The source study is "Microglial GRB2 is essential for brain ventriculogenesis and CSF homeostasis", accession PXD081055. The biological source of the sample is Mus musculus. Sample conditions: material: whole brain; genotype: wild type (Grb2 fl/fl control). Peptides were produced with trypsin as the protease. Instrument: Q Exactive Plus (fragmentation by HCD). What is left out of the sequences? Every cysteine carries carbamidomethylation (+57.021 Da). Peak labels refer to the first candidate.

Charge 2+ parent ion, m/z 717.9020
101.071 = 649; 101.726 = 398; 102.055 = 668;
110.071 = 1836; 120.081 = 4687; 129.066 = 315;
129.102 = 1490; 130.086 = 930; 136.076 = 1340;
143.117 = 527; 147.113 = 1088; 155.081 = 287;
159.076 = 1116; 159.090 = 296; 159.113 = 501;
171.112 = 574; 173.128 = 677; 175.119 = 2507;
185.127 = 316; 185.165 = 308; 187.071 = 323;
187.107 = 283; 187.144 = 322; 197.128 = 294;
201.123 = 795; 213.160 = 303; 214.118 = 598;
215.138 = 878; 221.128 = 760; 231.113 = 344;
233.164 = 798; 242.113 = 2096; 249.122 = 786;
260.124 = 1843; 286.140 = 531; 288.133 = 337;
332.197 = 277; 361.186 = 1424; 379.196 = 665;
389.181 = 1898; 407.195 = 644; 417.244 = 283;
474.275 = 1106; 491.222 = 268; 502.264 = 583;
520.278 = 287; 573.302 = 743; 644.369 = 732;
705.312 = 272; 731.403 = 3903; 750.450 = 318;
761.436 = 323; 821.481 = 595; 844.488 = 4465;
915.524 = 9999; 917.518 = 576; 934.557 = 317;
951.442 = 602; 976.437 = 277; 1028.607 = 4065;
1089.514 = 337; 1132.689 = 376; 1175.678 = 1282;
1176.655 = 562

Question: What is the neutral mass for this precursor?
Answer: The expression (m/z − 1.00728) × 2 evaluates to 1433.789 Da.

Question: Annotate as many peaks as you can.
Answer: 175.119 y1 +R, 417.244 y3 +LE, 644.369 y5 +NI, 731.403 y6 +S, 844.488 y7 +L, 915.524 y8 +A, 1028.607 y9 +I, 1175.678 y10 +F, 159.076 b2 +TG, 260.124 b3 +T, 407.195 b4 +F, 520.278 b5 +I, 242.113 b3-H2O, 389.181 b4-H2O, 502.264 b5-H2O, 573.302 b6-H2O, 379.196 a4, 173.128 int LS-CO, 185.127 int IA, 201.123 int LS, 221.128 int TF-CO, 231.113 int TF-H2O, 249.122 int TF, 332.197 int FIA, 102.055 imm(E), 120.081 imm(F)

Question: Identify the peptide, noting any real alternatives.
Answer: TGTFIALSNILER (confident, 99%)

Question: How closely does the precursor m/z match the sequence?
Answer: m/z calculated: 717.9012. Resulting error: +1.1 ppm.

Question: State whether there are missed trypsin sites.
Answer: There are none.

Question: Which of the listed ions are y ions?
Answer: y1, y3, y5, y6, y7, y8, y9 and y10.

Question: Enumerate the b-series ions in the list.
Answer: b2, b3, b4 and b5.